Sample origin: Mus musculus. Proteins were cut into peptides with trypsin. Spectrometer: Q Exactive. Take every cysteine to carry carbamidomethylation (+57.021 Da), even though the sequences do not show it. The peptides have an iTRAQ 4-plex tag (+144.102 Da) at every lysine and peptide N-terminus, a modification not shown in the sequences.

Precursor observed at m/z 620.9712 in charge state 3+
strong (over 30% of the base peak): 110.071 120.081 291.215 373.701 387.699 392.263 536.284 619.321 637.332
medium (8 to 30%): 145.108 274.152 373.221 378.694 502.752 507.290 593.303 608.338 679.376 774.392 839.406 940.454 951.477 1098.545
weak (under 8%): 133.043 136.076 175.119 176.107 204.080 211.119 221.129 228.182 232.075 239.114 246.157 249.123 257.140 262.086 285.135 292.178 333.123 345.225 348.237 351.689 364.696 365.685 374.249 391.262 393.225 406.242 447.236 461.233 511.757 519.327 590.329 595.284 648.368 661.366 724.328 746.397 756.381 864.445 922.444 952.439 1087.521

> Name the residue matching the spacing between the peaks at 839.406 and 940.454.
For a gap of 101.048, the match is threonine (T), with residue mass 101.048.

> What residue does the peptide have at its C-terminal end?
Lysine, K.

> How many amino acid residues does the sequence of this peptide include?
The peptide has 13 residues.

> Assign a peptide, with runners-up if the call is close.
EVYTHFTCATDTK, probability 99%

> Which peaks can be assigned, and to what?
110.071 (immonium H); 120.081 (immonium F); 133.043 (immonium C(cam)); 136.076 (immonium Y); 145.108 (tag ion); 204.080 (internal CA-28); 211.119 (internal TH-28); 221.129 (internal FT-28); 232.075 (internal CA); 239.114 (internal TH); 246.157 (a1); 249.123 (internal FT); 257.140 (internal HF-28); 262.086 (internal TC); 274.152 (b1); 285.135 (internal HF); 291.215 (y1); 333.123 (internal TCA); 345.225 (a2); 373.221 (b2); 374.249 (y2-18); 378.694 (b5-18^2); 387.699 (b5^2); 392.263 (y2); 461.233 (b6^2); 502.752 (b7-18^2); 507.290 (y3); 511.757 (b7^2); 536.284 (b3); 590.329 (y4-18); 608.338 (y4); 619.321 (b4-18); 637.332 (b4); 661.366 (y5-18); 679.376 (y5); 746.397 (a5); 756.381 (b5-18); 774.392 (b5); 839.406 (y6); 922.444 (y7-18); 940.454 (y7); 1087.521 (y8)

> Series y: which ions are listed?
y1, y2, y3, y4, y5, y6, y7 and y8.